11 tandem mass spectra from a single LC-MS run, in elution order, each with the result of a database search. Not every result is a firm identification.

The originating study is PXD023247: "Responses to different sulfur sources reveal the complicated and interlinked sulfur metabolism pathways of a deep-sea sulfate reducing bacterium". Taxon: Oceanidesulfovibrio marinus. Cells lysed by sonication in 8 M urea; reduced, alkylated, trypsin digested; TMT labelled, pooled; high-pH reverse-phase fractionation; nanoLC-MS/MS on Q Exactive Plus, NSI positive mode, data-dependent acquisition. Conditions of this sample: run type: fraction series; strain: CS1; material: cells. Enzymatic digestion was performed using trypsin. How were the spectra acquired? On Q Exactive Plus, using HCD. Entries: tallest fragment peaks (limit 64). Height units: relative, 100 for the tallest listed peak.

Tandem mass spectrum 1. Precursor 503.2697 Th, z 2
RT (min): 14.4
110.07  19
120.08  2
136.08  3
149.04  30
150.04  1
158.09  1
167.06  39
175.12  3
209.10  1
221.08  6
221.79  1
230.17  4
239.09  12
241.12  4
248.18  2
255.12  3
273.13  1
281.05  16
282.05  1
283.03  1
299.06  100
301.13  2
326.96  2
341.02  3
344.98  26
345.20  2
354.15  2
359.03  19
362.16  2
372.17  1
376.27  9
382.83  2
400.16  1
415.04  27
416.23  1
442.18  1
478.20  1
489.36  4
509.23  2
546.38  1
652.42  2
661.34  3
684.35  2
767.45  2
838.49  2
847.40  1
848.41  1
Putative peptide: [TMT6plex]-DAPGGGFR (0.90)
Elemental formula: C41[13C]4H69N12[15N]O13; Calculated monoisotopic mass: 1004.5242 Da; Explained intensity: 5%; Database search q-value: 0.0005; Precursor neutral mass: 1004.525 Da
Fragment matches: 230.17 (tag ion); 661.34 (y7); 175.12 (y1); 120.08 (imm(F)); 345.20 (b1); 684.35 (b6); 158.09 (y1-NH3); 416.23 (b2)

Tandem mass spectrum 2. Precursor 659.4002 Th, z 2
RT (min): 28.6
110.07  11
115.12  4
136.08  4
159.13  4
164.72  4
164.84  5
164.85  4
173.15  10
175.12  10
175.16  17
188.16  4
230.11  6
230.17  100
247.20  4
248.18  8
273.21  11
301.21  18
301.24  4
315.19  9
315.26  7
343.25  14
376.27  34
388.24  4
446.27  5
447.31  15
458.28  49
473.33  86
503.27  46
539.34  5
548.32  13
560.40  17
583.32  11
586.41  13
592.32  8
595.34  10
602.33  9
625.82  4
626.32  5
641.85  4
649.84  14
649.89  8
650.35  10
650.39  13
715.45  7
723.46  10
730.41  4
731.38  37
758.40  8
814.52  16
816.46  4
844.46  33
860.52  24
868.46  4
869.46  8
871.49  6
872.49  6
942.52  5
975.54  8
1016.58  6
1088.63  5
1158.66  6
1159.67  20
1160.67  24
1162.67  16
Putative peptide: [TMT6plex]-IDHYLAK[TMT6plex] (0.99)
Elemental formula: C56[13C]8H102N12[15N]2O15; Calculated monoisotopic mass: 1316.7858 Da; Explained intensity: 38%; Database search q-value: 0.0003; Precursor neutral mass: 1316.786 Da
Fragment matches: 230.17 (tag ion); 458.28 (b2); 376.27 (y1); 860.52 (y5); 560.40 (y3); 447.31 (y2); 343.25 (b1); 650.39 (precursor-H2O++); 110.07 (imm(H)); 595.34 (b3); 723.46 (y4); 975.54 (y6); 758.40 (b4); 315.26 (a1); 872.49 (b5 isotope); 871.49 (b5); 942.52 (b6); 136.08 (imm(Y)); 730.41 (a4)

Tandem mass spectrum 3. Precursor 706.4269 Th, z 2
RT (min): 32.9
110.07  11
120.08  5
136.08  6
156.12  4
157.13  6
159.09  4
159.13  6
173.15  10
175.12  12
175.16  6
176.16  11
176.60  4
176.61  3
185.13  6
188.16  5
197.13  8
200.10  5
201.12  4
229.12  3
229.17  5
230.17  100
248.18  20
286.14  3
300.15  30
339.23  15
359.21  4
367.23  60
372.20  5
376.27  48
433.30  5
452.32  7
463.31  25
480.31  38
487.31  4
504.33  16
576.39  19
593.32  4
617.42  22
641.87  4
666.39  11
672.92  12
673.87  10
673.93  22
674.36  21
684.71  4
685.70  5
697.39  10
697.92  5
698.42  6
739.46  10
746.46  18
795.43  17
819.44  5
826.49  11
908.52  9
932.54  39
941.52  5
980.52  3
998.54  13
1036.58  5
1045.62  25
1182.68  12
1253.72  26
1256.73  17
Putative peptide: [TMT6plex]-HLWELQK[TMT6plex] (0.99)
Elemental formula: C61[13C]8H108N14[15N]2O15; Calculated monoisotopic mass: 1410.8389 Da; Explained intensity: 51%; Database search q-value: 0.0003; Precursor neutral mass: 1410.839 Da
Fragment matches: 230.17 (tag ion); 367.23 (b1); 376.27 (y1); 932.54 (y5); 480.31 (b2); 1045.62 (y6); 617.42 (y3); 746.46 (y4); 795.43 (b4); 504.33 (y2); 339.23 (a1); 110.07 (imm(H)); 666.39 (b3); 908.52 (b5); 452.32 (a2); 1036.58 (b6); 159.09 (imm(W)); 487.31 (y2-NH3)

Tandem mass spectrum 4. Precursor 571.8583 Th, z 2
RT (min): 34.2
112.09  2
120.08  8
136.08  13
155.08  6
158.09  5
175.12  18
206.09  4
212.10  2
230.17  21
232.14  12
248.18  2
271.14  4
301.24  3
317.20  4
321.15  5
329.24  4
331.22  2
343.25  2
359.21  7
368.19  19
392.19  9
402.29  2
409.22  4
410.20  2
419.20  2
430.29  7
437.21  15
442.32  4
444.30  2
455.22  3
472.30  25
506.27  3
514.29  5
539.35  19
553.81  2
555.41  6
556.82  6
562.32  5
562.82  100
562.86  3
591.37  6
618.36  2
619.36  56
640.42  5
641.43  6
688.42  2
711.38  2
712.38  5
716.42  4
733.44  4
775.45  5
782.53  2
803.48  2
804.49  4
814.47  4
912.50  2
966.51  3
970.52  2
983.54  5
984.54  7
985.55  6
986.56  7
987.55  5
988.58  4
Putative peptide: [TMT6plex]-VLIINEGR (0.90)
Elemental formula: C48[13C]4H92N13[15N]O14; Calculated monoisotopic mass: 1141.7022 Da; Explained intensity: 16%; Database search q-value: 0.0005; Precursor neutral mass: 1141.702 Da
Fragment matches: 230.17 (tag ion); 175.12 (y1); 232.14 (y2); 555.41 (b3); 158.09 (y1-NH3); 442.32 (b2); 329.24 (b1); 814.47 (y7); 301.24 (a1); 562.86 (precursor-H2O++); 112.09 (imm(R-NH3)); 782.53 (b5)

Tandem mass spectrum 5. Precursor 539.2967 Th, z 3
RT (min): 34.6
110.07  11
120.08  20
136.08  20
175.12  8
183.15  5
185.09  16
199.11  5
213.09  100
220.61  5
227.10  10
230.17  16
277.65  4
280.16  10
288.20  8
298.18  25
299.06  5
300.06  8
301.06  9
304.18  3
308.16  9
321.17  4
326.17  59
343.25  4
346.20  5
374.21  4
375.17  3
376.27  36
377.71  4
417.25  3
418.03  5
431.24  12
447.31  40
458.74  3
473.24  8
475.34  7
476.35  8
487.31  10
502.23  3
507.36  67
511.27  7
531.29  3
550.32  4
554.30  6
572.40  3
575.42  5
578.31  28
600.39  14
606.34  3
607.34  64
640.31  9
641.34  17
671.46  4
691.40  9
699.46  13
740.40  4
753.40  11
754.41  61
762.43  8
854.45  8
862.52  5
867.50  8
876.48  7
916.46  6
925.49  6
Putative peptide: [TMT6plex]-SNFLANVSHEIR (0.99)
Elemental formula: C68[13C]4H115N20[15N]O21; Calculated monoisotopic mass: 1614.8681 Da; Explained intensity: 21%; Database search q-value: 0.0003; Precursor neutral mass: 1614.868 Da
Fragment matches: 578.31 (b3); 120.08 (imm(F)); 641.34 (y5); 230.17 (tag ion); 431.24 (b2); 110.07 (imm(H)); 691.40 (b4); 854.45 (y7); 762.43 (b5); 175.12 (y1); 288.20 (y2); 876.48 (b6); 511.27 (y9-NH3++); 925.49 (y8); 554.30 (y4); 321.17 (y5++); 550.32 (a3); 277.65 (y4++); 740.40 (y6); 417.25 (y3)
Probably mixed in: [TMT6plex]-SLGLVYIEHQAR, charge 3, m/z 538.98; its peaks: 374.21 (y3); 487.31 (b3); 600.39 (b4); 640.31 (y5); 699.46 (b5); 753.40 (y6); 862.52 (b6); 916.46 (y7)

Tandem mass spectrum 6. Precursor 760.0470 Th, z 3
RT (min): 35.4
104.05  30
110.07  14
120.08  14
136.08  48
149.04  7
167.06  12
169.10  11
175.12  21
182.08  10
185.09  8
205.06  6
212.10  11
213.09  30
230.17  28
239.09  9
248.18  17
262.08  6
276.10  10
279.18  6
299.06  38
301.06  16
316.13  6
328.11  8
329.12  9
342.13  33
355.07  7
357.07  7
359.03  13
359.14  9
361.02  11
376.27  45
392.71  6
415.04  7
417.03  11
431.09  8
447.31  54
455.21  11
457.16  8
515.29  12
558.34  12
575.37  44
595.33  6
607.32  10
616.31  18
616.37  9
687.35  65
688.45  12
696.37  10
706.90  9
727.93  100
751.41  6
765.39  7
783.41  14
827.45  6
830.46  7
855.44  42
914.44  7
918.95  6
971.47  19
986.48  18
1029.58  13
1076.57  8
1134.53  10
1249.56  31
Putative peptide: [TMT6plex]-TYTTSMGYDPDELQAK[TMT6plex] (0.99)
Elemental formula: C94[13C]8H158N20[15N]2O34S; Calculated monoisotopic mass: 2277.1241 Da; Explained intensity: 43%; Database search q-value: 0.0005; Precursor neutral mass: 2277.119 Da
Fragment matches: 447.31 (y2); 136.08 (imm(Y)); 376.27 (y1); 575.37 (y3); 342.13 (int PDE); 1249.56 (b9); 104.05 (imm(M)); 230.17 (tag ion); 971.47 (b7); 783.41 (b5); 1029.58 (y7); 558.34 (y3-NH3); 515.29 (y7++); 688.45 (y4); 455.21 (int PDEL); 1134.53 (b8); 276.10 (int SMG); 696.37 (b4); 328.11 (int DPD); 457.16 (int DPDE); 914.44 (b6); 765.39 (b5-H2O); 595.33 (b3)
Probably mixed in: [TMT6plex]-EEGAAPAMPGGM[Oxidation]GGMGGMGGM[Oxidation]Y, charge 3, m/z 759.65; its peaks: 182.08 (y1); 329.12 (y2); 616.31 (b4); 687.35 (b5); 855.44 (b7); 986.48 (b8)

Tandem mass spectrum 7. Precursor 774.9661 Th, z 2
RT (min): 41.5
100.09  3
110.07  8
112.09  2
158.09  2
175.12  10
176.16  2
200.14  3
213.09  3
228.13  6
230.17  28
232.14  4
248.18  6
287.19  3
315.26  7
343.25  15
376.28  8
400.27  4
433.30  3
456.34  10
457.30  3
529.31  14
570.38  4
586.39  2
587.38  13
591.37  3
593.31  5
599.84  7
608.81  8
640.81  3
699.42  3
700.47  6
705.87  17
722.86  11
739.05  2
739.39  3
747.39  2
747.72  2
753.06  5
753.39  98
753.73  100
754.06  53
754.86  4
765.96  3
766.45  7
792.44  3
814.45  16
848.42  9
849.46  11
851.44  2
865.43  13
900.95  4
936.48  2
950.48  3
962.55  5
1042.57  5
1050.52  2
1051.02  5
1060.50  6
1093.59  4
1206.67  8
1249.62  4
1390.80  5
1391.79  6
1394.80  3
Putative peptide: [TMT6plex]-ILMIGNSGTGK[TMT6plex] (0.99)
Elemental formula: C62[13C]8H123N15[15N]2O19S; Calculated monoisotopic mass: 1547.9111 Da; Explained intensity: 21%; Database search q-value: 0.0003; Precursor neutral mass: 1547.918 Da
Fragment matches: 230.17 (tag ion); 343.25 (b1); 587.38 (b3); 849.46 (y7); 456.34 (b2); 376.28 (y1); 1206.67 (y10); 766.45 (precursor-NH3++); 315.26 (a1); 700.47 (b4); 962.55 (y8); 1093.59 (y9); 433.30 (y2); 591.37 (y4); 765.96 (precursor-H2O++); 792.44 (y6)

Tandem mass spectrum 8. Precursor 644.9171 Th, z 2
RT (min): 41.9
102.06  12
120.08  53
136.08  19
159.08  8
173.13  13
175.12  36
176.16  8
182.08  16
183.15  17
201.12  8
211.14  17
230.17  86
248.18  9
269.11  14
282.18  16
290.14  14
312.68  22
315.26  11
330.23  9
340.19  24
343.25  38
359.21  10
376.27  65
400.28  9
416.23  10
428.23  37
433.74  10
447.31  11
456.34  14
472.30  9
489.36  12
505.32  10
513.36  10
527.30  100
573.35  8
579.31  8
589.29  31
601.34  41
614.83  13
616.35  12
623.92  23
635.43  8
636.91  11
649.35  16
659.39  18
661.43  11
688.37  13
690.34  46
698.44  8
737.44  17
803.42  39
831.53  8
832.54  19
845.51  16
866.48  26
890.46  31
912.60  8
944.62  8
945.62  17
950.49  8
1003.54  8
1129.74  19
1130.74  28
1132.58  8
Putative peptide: [TMT6plex]-GELSLLAK[TMT6plex] (0.70); another sequence or form (0.30)
Precursor neutral mass: 1287.820 Da
Fragment matches: 230.17 (tag ion); 376.27 (y1); 102.06 (imm(E)); 616.35 (b4); 447.31 (y2); 416.23 (b2)

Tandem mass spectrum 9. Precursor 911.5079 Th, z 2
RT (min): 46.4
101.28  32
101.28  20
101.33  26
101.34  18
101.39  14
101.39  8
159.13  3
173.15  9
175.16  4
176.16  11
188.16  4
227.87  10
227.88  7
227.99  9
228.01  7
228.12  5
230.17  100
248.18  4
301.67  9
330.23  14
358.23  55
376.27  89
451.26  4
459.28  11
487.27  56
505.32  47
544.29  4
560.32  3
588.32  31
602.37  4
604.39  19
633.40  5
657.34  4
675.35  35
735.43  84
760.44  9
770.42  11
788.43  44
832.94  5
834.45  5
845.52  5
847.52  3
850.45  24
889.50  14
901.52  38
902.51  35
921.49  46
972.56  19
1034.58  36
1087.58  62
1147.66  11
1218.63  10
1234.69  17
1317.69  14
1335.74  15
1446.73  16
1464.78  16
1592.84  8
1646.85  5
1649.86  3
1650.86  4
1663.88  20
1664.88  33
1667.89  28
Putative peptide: [TMT6plex]-QETSIIADMVEK[TMT6plex] (0.99)
Elemental formula: C73[13C]8H138N16[15N]2O26S; Calculated monoisotopic mass: 1820.9959 Da; Explained intensity: 74%; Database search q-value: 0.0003; Precursor neutral mass: 1821.001 Da
Fragment matches: 230.17 (tag ion); 376.27 (y1); 735.43 (y4); 1087.58 (b8); 487.27 (b2); 358.23 (b1); 505.32 (y2); 921.49 (y6); 788.43 (b5); 901.52 (b6); 1034.58 (y7); 675.35 (b4); 902.51 (precursor-H2O++); 588.32 (b3); 850.45 (y5); 972.56 (b7); 604.39 (y3); 1234.69 (y9); 1464.78 (y11); 1446.73 (b11); 1335.74 (y10); 330.23 (a1); 1317.69 (b10); 1147.66 (y8); 459.28 (a2); 770.42 (b5-H2O); 1218.63 (b9); 760.44 (a5); 657.34 (b4-H2O); 560.32 (a3)

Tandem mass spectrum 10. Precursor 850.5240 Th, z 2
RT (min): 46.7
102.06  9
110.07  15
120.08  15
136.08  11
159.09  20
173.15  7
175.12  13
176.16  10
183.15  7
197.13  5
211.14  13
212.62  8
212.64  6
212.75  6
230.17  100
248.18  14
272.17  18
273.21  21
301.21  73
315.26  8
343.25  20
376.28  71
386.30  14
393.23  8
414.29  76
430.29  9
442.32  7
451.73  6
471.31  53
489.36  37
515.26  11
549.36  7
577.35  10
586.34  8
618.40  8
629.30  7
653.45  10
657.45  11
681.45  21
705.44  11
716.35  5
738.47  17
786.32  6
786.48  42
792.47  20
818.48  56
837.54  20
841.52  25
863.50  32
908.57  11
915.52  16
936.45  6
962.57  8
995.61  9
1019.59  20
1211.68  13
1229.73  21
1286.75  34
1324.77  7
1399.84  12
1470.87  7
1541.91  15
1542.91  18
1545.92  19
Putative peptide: [TMT6plex]-ALGPLGVASSELK[TMT6plex] (0.99)
Elemental formula: C71[13C]8H136N16[15N]2O22; Calculated monoisotopic mass: 1699.0286 Da; Explained intensity: 63%; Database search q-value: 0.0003; Precursor neutral mass: 1699.033 Da
Fragment matches: 230.17 (tag ion); 414.29 (b2); 301.21 (b1); 376.28 (y1); 471.31 (b3); 489.36 (y2); 1286.75 (y11); 863.50 (y6); 841.52 (precursor-H2O++); 273.21 (a1); 681.45 (b5); 1229.73 (y10); 792.47 (y5); 837.54 (b7); 1019.59 (y8); 738.47 (b6); 386.30 (a2); 211.14 (int PL); 1211.68 (b11); 1399.84 (y12); 908.57 (b8); 705.44 (y4); 653.45 (a5); 102.06 (imm(E)); 995.61 (b9); 962.57 (y7); 618.40 (y3); 1324.77 (b12); 183.15 (int PL-CO)

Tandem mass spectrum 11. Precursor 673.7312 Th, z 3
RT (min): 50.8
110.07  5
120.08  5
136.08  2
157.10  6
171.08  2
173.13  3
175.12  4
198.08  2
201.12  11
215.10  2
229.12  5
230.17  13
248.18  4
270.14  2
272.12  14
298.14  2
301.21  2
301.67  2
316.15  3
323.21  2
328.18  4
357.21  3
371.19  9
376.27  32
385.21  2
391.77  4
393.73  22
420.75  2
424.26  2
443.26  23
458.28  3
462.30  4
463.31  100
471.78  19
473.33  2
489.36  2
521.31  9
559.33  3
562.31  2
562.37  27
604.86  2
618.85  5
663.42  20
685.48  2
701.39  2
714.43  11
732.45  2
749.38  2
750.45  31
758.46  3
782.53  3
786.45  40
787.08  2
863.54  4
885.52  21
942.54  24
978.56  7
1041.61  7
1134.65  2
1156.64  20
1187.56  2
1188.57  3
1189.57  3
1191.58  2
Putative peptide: [TMT6plex]-DLTNLVGVDISTVSK[TMT6plex] (0.99)
Elemental formula: C83[13C]8H157N19[15N]2O29; Calculated monoisotopic mass: 2018.1665 Da; Explained intensity: 72%; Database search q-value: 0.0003; Precursor neutral mass: 2018.172 Da
Fragment matches: 463.31 (y2); 786.45 (b5); 376.27 (y1); 750.45 (y5); 562.37 (y3); 942.54 (b7); 885.52 (b6); 1156.64 (b9); 663.42 (y4); 272.12 (int GVD); 230.17 (tag ion); 201.12 (int IS); 371.19 (int VGVD); 978.56 (y7); 1041.61 (b8); 157.10 (int VG); 229.12 (int DI); 863.54 (y6); 328.18 (int VDI); 758.46 (a5); 559.33 (b3); 316.15 (int DIS); 458.28 (b2); 173.13 (int IS-CO); 1134.65 (y9); 298.14 (int DIS-H2O); 323.21 (y4-H2O++); 215.10 (int VD); 732.45 (y5-H2O); 385.21 (int GVDI)